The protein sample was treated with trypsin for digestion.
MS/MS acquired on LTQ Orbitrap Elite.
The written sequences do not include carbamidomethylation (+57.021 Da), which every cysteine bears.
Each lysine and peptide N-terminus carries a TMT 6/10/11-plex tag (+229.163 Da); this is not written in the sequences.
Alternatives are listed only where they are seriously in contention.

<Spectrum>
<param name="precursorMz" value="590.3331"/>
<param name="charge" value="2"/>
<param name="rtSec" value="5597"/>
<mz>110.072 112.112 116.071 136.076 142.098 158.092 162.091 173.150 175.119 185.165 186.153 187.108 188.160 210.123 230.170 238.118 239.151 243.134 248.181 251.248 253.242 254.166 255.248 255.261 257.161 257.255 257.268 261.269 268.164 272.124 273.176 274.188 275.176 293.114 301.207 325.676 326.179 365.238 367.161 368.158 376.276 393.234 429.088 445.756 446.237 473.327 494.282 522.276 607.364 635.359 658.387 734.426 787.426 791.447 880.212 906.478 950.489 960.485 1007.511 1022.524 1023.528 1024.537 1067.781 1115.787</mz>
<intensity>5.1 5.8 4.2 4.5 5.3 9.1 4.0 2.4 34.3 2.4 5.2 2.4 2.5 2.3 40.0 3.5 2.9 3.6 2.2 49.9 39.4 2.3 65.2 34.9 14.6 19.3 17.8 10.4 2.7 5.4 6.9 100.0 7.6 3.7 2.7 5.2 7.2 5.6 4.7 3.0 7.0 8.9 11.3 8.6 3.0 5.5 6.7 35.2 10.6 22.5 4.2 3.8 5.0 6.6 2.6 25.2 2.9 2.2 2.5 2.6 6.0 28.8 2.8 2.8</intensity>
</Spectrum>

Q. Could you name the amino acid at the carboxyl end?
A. Residue: arginine (R).

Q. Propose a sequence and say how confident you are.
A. YEIVGDVR
Chance of being right: 99%

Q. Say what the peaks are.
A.
| m/z | ion |
|---|---|
| 274.188 | y2+ |
| 230.170 | whole tag |
| 522.276 | b2+ |
| 175.119 | y1+ |
| 906.478 | b6+ |
| 635.359 | b3+ |
| 257.161 | y2-NH3+ |
| 607.364 | a3+ |
| 158.092 | y1-NH3+ |
| 393.234 | b1+ |
| 494.282 | a2+ |
| 791.447 | b5+ |
| 365.238 | a1+ |
| 272.124 | int. VGD |
| 787.426 | y7+ |
| 136.076 | immonium Y |
| 658.387 | y6+ |
| 734.426 | b4+ |
| 446.237 | y4+ |

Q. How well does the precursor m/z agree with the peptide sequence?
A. From the calculated m/z, 590.3322, an error of +1.5 ppm follows.

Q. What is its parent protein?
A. Alanine--glyoxylate aminotransferase 2, mitochondrial (A0A3Q2D6X2), residues 430 to 437 (shared; other genes: 1).